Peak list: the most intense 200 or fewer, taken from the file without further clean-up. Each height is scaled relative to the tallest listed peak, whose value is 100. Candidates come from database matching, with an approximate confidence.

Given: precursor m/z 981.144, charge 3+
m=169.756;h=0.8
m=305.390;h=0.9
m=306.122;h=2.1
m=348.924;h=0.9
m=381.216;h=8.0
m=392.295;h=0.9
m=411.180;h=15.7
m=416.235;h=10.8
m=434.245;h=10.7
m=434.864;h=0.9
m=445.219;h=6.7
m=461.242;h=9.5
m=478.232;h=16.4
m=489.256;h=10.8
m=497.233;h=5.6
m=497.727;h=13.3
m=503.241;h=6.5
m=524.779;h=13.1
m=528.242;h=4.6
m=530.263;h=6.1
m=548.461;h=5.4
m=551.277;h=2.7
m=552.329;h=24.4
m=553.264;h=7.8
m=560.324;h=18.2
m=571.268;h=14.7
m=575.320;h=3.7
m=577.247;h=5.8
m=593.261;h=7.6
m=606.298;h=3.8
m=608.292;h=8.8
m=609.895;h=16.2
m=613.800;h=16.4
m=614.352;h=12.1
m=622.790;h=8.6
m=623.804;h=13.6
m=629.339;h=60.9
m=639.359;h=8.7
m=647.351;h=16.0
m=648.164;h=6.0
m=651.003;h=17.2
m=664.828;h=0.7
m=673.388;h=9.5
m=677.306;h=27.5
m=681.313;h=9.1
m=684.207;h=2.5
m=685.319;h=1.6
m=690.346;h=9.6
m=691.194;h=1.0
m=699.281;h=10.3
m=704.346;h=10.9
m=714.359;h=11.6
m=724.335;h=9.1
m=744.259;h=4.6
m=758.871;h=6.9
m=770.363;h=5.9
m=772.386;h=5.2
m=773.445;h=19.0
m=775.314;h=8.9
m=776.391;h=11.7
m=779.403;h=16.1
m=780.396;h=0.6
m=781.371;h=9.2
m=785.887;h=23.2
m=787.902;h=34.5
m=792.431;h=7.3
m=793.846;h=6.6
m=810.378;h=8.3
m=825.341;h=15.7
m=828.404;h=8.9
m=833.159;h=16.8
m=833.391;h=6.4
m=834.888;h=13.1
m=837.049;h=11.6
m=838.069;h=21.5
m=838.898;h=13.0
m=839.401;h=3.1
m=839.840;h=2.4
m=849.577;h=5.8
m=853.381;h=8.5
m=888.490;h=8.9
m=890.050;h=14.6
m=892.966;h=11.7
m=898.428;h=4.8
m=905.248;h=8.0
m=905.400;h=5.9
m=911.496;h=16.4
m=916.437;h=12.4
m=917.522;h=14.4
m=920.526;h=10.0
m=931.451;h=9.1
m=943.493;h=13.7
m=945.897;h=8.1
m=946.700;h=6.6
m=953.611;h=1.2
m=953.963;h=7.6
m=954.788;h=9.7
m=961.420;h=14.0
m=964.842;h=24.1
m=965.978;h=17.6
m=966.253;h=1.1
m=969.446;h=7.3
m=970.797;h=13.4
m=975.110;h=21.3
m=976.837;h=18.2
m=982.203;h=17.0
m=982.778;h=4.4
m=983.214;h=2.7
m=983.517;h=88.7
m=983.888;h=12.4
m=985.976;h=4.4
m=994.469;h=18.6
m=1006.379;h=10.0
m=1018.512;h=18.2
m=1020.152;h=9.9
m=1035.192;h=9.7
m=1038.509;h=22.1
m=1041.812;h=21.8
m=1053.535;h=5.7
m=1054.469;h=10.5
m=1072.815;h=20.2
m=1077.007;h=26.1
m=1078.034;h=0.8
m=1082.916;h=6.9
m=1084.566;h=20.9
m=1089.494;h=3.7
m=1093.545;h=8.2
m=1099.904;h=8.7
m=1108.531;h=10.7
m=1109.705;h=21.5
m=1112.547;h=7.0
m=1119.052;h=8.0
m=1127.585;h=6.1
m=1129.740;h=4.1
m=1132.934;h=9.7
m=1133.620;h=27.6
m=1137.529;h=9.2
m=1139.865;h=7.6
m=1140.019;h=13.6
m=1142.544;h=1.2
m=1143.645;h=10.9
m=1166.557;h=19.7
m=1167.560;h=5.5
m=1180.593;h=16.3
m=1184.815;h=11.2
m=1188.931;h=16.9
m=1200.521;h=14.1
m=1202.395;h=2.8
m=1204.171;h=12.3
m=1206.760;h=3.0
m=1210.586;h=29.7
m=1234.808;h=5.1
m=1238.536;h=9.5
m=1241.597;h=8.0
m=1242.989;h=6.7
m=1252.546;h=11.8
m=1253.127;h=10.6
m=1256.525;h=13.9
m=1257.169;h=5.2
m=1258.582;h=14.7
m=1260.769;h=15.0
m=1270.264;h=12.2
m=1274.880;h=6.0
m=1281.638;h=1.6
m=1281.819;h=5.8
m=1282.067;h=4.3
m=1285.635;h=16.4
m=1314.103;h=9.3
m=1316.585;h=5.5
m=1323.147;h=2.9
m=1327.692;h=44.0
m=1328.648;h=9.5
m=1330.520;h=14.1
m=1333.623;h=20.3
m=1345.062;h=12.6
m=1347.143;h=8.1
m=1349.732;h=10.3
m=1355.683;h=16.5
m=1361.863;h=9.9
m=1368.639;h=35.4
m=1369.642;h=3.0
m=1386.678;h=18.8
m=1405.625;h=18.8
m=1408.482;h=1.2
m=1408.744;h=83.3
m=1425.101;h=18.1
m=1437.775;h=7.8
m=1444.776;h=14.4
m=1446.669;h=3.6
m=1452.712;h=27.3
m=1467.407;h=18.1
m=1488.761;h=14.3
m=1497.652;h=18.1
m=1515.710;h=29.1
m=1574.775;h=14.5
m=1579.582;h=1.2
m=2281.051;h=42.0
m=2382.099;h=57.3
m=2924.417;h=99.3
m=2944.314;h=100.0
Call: LM[+15.9949]TVVSGPDPVNTVFLNFM[+15.9949]AVQDDTAK (fairly high, 90%)
Share of listed intensity explained: 13% | Backbone bonds with an ion: 11 of 26 | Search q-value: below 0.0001
Peak assignments:
677.306 y6
776.391 y7
994.469 y9
497.727 y9++
571.268 y10++
1368.639 y12
1515.710 y13
2382.099 y22
461.242 b4
647.351 b6
916.437 b9
1112.547 b11
1238.536 y11-NH3
1281.638 y24-H2O++
629.339 b6-H2O
898.428 b9-H2O
1084.566 a11
1369.642 y12 13C

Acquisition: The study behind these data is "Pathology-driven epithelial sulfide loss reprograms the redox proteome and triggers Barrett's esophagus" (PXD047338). The sample was prepared from Homo sapiens. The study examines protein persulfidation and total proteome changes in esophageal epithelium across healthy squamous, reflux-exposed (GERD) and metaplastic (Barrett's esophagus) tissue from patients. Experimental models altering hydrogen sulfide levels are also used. Recorded for this sample: material: esophageal biopsy. Protease for the digest: trypsin. These spectra were measured on timsTOF Pro 2.